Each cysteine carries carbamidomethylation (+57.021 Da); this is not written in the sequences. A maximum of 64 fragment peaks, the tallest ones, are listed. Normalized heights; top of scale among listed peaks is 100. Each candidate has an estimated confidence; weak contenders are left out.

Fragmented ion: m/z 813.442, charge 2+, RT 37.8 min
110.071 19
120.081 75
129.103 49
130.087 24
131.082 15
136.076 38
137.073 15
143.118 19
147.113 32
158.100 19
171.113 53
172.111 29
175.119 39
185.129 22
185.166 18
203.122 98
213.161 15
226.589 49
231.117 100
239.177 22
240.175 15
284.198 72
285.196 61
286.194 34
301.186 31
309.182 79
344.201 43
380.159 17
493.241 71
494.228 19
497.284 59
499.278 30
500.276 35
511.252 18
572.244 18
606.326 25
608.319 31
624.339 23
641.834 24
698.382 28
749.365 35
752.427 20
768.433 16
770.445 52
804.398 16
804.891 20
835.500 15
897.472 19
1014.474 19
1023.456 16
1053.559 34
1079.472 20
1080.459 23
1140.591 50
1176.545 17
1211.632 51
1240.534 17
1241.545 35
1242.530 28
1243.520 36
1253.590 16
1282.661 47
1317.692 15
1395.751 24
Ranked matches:
  MVLAASGVEHEELLK (0.55)
  MVLAASGIDHEELLK (0.45)
The fragments do not clearly separate these candidates.
Peak annotations, taking the likeliest candidate:
  231.117 b2
  203.122 a2
  284.198 internal VLA
  1211.632 y11
  1140.591 y10
  129.103 y1-H2O
  1282.661 y12
  344.201 b3
  1053.559 y9
  147.113 y1
  698.382 y13++
  606.326 y11++
  130.087 y1-NH3
  1395.751 y13
  641.834 y12++
  110.071 imm. H
  897.472 y7
  1253.590 b12
  768.433 y6

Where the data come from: Species of origin: Arabidopsis thaliana. Conditions of this sample: strain: Col-0; genotype: wild type; treatment: 15N metabolic labelling. Digest: trypsin. Spectra were recorded on Orbitrap Exploris 240 using HCD fragmentation.